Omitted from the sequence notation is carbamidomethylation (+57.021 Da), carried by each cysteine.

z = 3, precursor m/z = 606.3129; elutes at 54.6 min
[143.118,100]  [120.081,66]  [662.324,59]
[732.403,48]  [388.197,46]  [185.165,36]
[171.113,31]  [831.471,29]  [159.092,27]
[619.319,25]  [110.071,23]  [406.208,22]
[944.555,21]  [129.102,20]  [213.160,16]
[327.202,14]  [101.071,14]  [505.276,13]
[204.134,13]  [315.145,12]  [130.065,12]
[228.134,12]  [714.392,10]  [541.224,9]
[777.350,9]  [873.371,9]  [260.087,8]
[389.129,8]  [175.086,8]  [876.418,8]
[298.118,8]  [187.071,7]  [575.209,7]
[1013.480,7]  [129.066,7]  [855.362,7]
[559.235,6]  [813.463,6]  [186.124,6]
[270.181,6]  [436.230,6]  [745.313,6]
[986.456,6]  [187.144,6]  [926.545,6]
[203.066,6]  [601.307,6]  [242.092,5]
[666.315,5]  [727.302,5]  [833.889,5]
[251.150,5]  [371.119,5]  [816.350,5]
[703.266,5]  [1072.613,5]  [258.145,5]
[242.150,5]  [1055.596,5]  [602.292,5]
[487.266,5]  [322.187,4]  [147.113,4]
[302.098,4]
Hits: {"GLSDGEWQLVLNVW[+15.9949]GK": "90%"}
Modified residues: oxidation on W14; Chemical formula: C83H125N21O25; Monoisotopic mass: 1815.9155 Da; Intensity explained: 67%; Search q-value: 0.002; From protein: Myoglobin (MB, P02144); Taxon: Homo sapiens; Precursor neutral mass: 1815.917 Da; Residues whose order the peaks leave open: G1-L2, D4-E6
Assigned peaks:
m/z 101.071: Q immonium
m/z 129.102: y1-H2O
m/z 143.118: a2
m/z 147.113: y1
m/z 159.092: W immonium
m/z 171.113: b2
m/z 185.165: int LV-CO
m/z 186.124: y2-H2O
m/z 187.071: int GE
m/z 203.066: int SD
m/z 204.134: y2
m/z 213.160: int LV
m/z 228.134: int LN
m/z 242.150: int QL
m/z 258.145: b3
m/z 260.087: int SDG
m/z 302.098: int DGE
m/z 315.145: int WQ
m/z 327.202: int VLN
m/z 388.197: y3-H2O
m/z 389.129: int SDGE
m/z 406.208: y3
m/z 487.266: y4-H2O
m/z 505.276: y4
m/z 541.224: b6-H2O
m/z 559.235: b6
m/z 602.292: y5-NH3
m/z 619.319: y5
m/z 727.302: b7-H2O
m/z 732.403: y6
m/z 745.313: b7
m/z 831.471: y7
m/z 855.362: b8-H2O
m/z 873.371: b8
m/z 944.555: y8
m/z 986.456: b9
m/z 1055.596: y9-NH3
m/z 1072.613: y9

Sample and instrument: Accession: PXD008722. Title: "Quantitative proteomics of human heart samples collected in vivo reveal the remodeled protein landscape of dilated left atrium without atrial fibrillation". Biological source: Homo sapiens. The sample: material: right atrium biopsy; clinical group: mitral valve regurgitation; fraction: 5. The protease here was trypsin. Spectra were acquired by HCD fragmentation; the instrument was Q Exactive.